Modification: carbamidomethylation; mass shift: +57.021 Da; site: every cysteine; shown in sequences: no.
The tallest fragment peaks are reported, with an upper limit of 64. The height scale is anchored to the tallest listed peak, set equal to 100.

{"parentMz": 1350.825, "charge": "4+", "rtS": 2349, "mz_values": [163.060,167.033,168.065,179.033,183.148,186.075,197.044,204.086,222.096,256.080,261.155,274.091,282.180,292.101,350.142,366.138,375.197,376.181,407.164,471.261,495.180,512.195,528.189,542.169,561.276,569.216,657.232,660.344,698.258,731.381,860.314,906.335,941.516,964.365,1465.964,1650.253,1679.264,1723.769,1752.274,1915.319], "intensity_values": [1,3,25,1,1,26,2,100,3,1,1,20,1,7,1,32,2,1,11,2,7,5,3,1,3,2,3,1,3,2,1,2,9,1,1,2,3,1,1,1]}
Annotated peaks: nothing assigned
ID: unassigned
Neutral mass: 5399.271 Da

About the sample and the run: Proteins were proteolysed with trypsin. The fragments were produced by HCD.